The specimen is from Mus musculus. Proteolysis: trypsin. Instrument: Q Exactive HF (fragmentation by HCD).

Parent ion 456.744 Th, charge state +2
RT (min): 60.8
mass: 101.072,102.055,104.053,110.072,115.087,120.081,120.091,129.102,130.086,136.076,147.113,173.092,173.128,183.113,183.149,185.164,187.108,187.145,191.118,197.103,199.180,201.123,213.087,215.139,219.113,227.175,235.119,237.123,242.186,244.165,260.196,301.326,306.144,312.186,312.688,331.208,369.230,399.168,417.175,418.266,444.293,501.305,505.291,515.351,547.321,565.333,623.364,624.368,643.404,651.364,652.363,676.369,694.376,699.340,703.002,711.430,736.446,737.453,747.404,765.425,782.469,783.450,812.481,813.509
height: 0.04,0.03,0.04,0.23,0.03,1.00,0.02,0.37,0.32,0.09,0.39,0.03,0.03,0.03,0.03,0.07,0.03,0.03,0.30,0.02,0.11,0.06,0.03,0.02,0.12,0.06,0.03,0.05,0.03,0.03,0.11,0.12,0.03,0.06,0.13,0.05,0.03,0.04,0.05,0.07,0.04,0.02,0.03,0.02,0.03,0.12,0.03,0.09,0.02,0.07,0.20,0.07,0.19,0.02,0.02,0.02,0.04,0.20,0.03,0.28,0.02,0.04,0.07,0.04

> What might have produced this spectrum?
FAEFGTLK
Confidence in the match: high

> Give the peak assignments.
{"120.08": "immonium F", "147.11": "y1", "129.10": "y1-18", "130.09": "y1-17", "191.12": "a2", "694.38": "y6", "219.11": "b2", "565.33": "y5", "260.20": "y2", "418.27": "y4", "676.37": "y6-18", "201.12": "y4-17^2", "747.40": "y7-18", "187.15": "internal TL-28", "242.19": "y2-18", "102.06": "immonium E", "306.14": "internal FGT", "547.32": "y5-18", "215.14": "internal TL"}

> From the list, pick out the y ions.
y1, y2, y4, y5 and y6.